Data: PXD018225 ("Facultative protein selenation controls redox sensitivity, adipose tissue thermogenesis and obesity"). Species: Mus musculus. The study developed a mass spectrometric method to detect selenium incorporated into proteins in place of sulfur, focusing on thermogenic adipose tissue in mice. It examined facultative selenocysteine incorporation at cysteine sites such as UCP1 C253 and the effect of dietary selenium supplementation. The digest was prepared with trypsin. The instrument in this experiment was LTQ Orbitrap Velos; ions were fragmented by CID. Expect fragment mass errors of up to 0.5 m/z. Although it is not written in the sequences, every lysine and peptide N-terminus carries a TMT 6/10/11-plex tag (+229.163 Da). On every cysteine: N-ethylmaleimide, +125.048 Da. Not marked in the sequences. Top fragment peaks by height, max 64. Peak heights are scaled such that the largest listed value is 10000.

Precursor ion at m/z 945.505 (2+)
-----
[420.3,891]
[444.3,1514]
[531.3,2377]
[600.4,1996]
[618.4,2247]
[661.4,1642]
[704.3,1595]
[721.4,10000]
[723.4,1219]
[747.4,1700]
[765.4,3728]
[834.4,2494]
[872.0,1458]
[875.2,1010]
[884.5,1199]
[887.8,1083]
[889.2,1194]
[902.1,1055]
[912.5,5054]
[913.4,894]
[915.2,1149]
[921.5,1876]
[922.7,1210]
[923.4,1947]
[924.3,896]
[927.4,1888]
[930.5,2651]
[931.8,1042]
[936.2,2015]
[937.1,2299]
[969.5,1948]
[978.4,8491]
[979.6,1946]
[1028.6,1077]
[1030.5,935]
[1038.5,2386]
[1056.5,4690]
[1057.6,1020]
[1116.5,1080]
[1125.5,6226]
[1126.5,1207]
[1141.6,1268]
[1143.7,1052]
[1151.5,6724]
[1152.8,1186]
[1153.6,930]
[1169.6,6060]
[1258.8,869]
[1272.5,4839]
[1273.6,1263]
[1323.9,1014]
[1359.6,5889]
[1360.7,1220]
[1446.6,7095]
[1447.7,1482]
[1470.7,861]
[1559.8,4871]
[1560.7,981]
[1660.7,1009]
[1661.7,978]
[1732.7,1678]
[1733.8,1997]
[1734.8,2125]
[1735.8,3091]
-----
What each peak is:
ion	m/z
y4	420.3
y7	721.4
y8	834.4
y9	921.5
y10	978.4
y11	1125.5
y12	1272.5
y13	1359.6
y14	1446.6
y15	1559.8
b2	444.3
b3	531.3
b4	618.4
b5	765.4
b6	912.5
b7	969.5
b8	1056.5
b9	1169.6
b12	1470.7
y7-NH3	704.3
b4-H2O	600.4
b5-H2O	747.4
b8-H2O	1038.5
b9-H2O	1151.5
a6	884.5
a8	1028.6
a9	1141.6
b6 iso1	913.4
y9 iso1	922.7
y10 iso1	979.6
b8 iso1	1057.6
y11 iso1	1126.5
y12 iso1	1273.6
y13 iso1	1360.7
y14 iso1	1447.7
y15 iso1	1560.7
Rank 1: TLSSFFGSLPGFSSAR
Estimated confidence: near certain, 99%
Monoisotopic mass: 1888.9886 Da
Backbone bonds with an ion: 10 of 15
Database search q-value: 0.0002
Species: Mus musculus
Order not shown by the fragments: P10-F12, S13-R16